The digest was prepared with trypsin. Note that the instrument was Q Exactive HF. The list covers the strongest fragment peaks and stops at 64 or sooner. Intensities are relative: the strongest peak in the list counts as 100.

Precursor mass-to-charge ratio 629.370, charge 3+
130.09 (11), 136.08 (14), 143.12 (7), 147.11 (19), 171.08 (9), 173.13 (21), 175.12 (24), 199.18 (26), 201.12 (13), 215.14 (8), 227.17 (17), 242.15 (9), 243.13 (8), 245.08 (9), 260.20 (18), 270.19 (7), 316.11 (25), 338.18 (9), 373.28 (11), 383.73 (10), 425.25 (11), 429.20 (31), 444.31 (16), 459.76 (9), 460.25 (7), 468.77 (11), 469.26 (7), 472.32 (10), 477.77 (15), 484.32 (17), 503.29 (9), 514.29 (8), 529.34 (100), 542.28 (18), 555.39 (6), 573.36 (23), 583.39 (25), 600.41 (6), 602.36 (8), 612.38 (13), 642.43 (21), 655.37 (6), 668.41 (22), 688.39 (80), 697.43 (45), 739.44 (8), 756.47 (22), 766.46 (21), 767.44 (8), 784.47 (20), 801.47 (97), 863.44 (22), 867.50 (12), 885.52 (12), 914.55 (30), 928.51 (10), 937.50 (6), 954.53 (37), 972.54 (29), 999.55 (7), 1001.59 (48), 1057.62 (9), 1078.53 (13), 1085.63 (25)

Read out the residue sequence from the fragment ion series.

Since the precursor at m/z 629.370 has charge 3+, its neutral mass is 1885.088 Da.

y ladder, starting at 19.018 for water plus a proton, read from the C-terminus:
y1 147.11: +128.09 = K
y2 260.20: +113.09 = L/I
y3 373.28: +113.08 = L/I
y4 444.31: +71.03 = A
y5 573.36: +129.05 = E
y6 688.39: +115.03 = D
y7 801.47: +113.08 = L/I
y8 914.55: +113.08 = L/I
y9 1001.59: +87.04 = S
Subtracting the last y ion from MH+: 884.51 = unidentified residues

b ladder (N-terminus first), start = proton (1.007):
b2 270.19: +269.18 = a mass that would fit L/I + R
b4 484.32: +214.13 = a mass that would fit L/I + T
b5 583.39: +99.07 = V
b6 697.43: +114.04 = N
b7 784.47: +87.04 = S
b8 885.52: +101.05 = T
b9 972.54: +87.02 = S
b10 1085.63: +113.09 = L/I

These steps get as far as [gap 269.18][gap 214.13]VNSTSLLDEALLK, leaving the gaps open. Mass does not tell L from I, so L stands for either.

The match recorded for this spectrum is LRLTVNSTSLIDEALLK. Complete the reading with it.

- LR: calculated 269.185, observed 269.18
- LT: calculated 214.132, observed 214.13
Total: 1885.088 Da calculated, 1885.088 Da from the precursor.

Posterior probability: 99%
Fragment ions: 130.09 -> y1-NH3; 147.11 -> y1; 173.13 -> internal TV-CO; 199.18 -> internal LI-CO; 201.12 -> internal TV; 215.14 -> internal LT; 227.17 -> internal LI; 245.08 -> internal DE; 260.20 -> y2; 270.19 -> b2; 316.11 -> internal DEA; 373.28 -> y3; 383.73 -> b7-H2O++; 429.20 -> internal IDEA; 444.31 -> y4; 477.77 -> b9-H2O++; 484.32 -> b4; 555.39 -> a5; 573.36 -> y5; 583.39 -> b5; 688.39 -> y6; 697.43 -> b6; 756.47 -> a7; 766.46 -> b7-H2O; 767.44 -> b7-NH3; 784.47 -> b7; 801.47 -> y7; 867.50 -> b8-H2O; 885.52 -> b8; 914.55 -> y8; 954.53 -> b9-H2O; 972.54 -> b9; 1001.59 -> y9; 1085.63 -> b10